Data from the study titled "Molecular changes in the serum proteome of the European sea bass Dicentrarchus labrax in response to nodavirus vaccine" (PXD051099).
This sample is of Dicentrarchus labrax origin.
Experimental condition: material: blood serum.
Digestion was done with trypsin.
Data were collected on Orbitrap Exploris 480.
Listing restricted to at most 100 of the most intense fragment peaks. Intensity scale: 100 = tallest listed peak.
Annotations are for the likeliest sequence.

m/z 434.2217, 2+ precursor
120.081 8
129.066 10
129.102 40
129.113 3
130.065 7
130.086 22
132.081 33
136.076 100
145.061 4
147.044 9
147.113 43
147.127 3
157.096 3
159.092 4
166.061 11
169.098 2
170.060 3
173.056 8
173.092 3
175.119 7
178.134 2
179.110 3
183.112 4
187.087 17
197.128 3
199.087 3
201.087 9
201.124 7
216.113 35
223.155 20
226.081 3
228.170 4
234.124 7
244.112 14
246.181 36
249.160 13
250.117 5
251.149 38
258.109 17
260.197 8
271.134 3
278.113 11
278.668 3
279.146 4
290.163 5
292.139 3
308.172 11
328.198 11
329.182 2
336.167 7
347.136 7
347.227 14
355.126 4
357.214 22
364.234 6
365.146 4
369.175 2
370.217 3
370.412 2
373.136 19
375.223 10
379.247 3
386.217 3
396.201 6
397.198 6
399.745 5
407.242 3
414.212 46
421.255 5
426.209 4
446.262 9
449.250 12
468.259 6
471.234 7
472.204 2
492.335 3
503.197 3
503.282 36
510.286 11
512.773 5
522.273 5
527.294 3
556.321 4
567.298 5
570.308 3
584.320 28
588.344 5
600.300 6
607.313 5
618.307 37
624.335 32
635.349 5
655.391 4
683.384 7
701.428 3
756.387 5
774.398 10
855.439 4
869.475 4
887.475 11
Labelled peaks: 147.113 y1 +K; 260.197 y2 +L; 347.227 y3 +S; 510.286 y4 +Y; 624.335 y5 +N; 244.112 b2 +GW; 129.102 y1-H2O; 130.086 y1-NH3; 607.313 y5-NH3; 397.198 y6-NH3++; 503.197 b4-H2O; 216.113 a2; 347.136 int. NYS-H2O; 365.146 int. NYS; 136.076 immonium Y; 159.092 immonium W
Peptide call: GWNYSLK
Certainty: 0.98
Mods: none | Calculated monoisotopic mass: 866.4287 Da | Intensity explained: 32% | Cleavages seen: 5 of 6 | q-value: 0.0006 | From protein: Fibrinogen C-terminal domain-containing protein (LOC127355608, A0A8C4DLX5) | Organism: Dicentrarchus labrax | Precursor neutral mass: 866.429 Da | Order taken from the database: G1-W2
Apparently also in the isolation window: YIHIGVDGAEVK, 3+, precursor 434.23. Ions: 246.181 y2; 375.223 y3; 414.212 b3; 446.262 y4; 503.282 y5; 527.294 b4; 584.320 b5; 618.307 y6; 683.384 b6; 774.398 y8; 855.439 b8